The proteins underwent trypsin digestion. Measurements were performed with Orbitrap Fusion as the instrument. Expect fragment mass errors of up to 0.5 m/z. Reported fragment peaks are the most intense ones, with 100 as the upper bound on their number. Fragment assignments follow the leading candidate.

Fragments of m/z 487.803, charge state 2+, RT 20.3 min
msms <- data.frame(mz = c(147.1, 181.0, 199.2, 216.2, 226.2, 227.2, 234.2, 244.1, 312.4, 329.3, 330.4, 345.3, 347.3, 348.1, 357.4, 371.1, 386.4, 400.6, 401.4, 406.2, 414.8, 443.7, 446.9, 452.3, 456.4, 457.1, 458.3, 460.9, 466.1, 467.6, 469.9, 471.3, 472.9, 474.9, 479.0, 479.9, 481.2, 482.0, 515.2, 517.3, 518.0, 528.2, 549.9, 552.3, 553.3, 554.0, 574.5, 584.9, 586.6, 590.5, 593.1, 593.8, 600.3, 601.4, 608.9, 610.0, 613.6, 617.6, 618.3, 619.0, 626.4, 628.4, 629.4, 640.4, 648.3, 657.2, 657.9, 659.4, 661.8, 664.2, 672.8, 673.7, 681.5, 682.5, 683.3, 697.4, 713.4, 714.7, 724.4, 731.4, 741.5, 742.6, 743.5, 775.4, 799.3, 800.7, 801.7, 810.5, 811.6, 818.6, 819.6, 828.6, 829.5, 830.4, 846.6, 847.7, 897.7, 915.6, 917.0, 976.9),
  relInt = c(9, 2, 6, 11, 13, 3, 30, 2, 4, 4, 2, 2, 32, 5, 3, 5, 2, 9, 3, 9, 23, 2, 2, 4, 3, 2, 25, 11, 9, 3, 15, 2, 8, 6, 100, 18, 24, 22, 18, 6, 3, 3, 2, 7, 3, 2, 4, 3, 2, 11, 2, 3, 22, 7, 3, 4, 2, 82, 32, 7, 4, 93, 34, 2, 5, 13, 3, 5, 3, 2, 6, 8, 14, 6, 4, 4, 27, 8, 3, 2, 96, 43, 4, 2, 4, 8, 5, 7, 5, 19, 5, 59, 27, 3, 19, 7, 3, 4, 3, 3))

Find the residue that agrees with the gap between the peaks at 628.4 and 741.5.
Gap of 113.1 observed, consistent with residue mass 113.1 for leucine or isoleucine (L/I).

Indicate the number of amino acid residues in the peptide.
9 amino acid residues.

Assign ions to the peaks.
479.0 = parent-18^2, 741.5 = b7, 628.4 = b6, 828.6 = b8, 742.6 = b7 isotope, 629.4 = b6 isotope, 347.3 = y3, 234.2 = y2, 713.4 = y7-18 or a7, 829.5 = b8 isotope, 458.3 = b4, 414.8 = b8^2, 818.6 = y8, 515.2 = b5, 226.2 = b2-18, 216.2 = a2 or y2-18, 147.1 = y1, 810.5 = b8-18, 517.3 = y5, 819.6 = y8 isotope, 329.3 = y3-18, 731.4 = y7, 345.3 = b3, 244.1 = b2

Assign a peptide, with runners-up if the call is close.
{"RSTIGILSK": "confident, 98%"}

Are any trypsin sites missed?
1: after R1.